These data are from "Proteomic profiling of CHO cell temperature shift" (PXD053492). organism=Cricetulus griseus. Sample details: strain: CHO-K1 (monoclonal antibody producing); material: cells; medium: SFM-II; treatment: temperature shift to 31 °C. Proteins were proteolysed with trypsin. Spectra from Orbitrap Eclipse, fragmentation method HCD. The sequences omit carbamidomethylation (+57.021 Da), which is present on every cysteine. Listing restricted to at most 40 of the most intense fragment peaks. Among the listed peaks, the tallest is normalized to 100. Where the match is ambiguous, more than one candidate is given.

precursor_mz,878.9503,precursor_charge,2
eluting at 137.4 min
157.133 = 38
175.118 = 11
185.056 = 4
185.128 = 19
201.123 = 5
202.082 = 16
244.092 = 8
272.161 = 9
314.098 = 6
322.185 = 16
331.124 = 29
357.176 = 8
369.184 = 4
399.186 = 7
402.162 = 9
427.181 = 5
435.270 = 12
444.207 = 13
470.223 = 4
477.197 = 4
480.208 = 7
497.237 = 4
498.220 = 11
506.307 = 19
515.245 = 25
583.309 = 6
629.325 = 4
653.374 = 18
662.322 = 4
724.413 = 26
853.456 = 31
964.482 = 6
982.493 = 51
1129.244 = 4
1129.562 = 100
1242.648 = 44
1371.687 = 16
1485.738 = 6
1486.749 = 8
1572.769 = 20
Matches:
* AISNELFEEAFAIFR	99%
PTMs: none
Chemical formula: C82H121N19O24
Share of listed intensity explained: 90%
Backbone bonds with an ion: 13 of 14
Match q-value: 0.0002
Fragment annotation: 1129.562: y9, 982.493: y8, 1242.648: y10, 157.133: a2, 853.456: y7, 331.124: int. SNE, 724.413: y6, 515.245: b5, 1572.769: y13, 185.128: b2, 506.307: y4, 653.374: y5, 322.185: y2, 1371.687: y11, 202.082: int. SN, 444.207: int. ISNE, 435.270: y3, 498.220: b5-NH3, 175.118: y1, 272.161: b3, 244.092: int. NE, 357.176: int. NEL, 1486.749: y12 isotope, 1485.738: y12, 964.482: y8-H2O, 201.123: int. IS, 477.197: int. FEEA, 497.237: b5-H2O